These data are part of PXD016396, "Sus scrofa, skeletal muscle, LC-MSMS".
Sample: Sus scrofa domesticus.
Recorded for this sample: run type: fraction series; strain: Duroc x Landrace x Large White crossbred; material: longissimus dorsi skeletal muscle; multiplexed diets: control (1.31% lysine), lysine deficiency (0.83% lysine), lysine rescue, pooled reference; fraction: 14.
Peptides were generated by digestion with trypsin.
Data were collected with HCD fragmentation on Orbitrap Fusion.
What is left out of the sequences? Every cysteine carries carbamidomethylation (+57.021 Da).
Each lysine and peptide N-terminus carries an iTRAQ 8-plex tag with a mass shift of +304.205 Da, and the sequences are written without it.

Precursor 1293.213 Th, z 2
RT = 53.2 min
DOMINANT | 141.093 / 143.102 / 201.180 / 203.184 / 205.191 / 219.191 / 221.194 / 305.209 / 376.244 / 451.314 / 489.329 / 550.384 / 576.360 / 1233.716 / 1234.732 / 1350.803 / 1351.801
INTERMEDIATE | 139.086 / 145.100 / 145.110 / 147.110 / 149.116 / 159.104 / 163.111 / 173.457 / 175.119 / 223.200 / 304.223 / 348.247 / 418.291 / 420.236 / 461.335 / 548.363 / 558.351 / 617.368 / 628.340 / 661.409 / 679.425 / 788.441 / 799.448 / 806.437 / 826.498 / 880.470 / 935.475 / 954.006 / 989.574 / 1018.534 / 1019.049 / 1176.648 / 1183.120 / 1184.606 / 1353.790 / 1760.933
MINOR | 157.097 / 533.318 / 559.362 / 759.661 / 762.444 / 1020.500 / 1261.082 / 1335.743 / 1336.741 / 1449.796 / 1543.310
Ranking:
#1 AISPDKDNFYFEVK (prob. 99%)
Modifications: only the fixed ones; Chemical formula: C99[13C]21H185N26[15N]3O33; Share of listed intensity explained: 39%; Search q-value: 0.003; Precursor neutral mass: 2584.411 Da
Labelled peaks: 305.209 intact tag; 348.247 a1; 376.244 b1; 451.314 y1; 461.335 a2; 489.329 b2; 548.363 a3; 550.384 y2; 558.351 b3-H2O; 576.360 b3; 661.409 y3-H2O; 679.425 y3; 788.441 b5; 826.498 y4; 880.470 b10^2+; 954.006 b11^2+; 1018.534 b12^2+; 1335.743 b7; 1336.741 b7 iso1; 1449.796 b8